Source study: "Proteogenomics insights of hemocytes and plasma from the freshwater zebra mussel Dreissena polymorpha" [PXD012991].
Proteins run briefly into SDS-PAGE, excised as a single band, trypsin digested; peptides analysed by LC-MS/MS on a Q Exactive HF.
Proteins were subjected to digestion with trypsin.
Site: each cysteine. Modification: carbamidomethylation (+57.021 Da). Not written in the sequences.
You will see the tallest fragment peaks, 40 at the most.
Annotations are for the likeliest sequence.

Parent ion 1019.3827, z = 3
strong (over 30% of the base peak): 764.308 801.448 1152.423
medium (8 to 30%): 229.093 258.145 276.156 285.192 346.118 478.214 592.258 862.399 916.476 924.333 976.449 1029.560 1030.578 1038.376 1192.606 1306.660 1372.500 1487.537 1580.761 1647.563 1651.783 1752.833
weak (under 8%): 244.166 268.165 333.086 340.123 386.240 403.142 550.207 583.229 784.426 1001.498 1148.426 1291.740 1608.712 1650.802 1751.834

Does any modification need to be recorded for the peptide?
None.

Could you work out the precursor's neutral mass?
The m/z less the proton mass (1.00728), all multiplied by 3, is 3055.126 Da.

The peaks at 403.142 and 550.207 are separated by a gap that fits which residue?
The difference is 147.065, which corresponds to phenylalanine (F), residue mass 147.068.

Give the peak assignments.
276.156 = y2 +EK, 478.214 = y4 +SD, 592.258 = y5 +N, 764.308 = y7 +GD, 924.333 = y8 +C, 1038.376 = y9 +N, 1152.423 = y10 +N, 1372.500 = y12 +GY, 1487.537 = y13 +D, 1647.563 = y14 +C, 346.118 = b3 +CAN, 403.142 = b4 +G, 550.207 = b5 +F, 258.145 = y2-H2O, 1148.426 = b10-NH3, 333.086 = int(CDG)

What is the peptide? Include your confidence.
CANGFCVQNNMLCDGYNNCGDNSDEK
Conf.: 0.99

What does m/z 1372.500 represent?
Ion: y12. m/z: 1372.500. Corresponds to the last 12 residues (GYNNCGDNSDEK), charge 1+.

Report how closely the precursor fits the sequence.
The error is +0.1 ppm, given a calculated m/z of 1019.3826.

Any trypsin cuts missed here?
It has none.